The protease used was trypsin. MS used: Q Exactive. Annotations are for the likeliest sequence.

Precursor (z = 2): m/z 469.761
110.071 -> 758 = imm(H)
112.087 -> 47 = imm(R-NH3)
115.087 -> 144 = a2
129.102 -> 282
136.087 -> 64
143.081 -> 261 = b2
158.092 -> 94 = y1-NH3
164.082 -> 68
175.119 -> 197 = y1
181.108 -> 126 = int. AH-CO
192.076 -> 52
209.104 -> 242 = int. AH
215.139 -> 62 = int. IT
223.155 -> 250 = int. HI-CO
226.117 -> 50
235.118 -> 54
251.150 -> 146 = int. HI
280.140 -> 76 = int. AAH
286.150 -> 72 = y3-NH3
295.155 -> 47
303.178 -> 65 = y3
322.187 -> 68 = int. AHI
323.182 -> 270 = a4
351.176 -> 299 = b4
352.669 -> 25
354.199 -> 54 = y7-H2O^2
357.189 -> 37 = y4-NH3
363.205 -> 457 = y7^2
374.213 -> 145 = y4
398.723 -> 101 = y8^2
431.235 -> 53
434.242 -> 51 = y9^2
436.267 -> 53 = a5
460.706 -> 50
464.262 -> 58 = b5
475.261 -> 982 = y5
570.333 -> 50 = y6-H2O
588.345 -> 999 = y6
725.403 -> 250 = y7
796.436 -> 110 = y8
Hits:
#1 AAAHITAGAR	0.50
#2 AAAHLTAGAR	0.50
Mass alone cannot separate the I and L versions.
Observed mass: 937.507 Da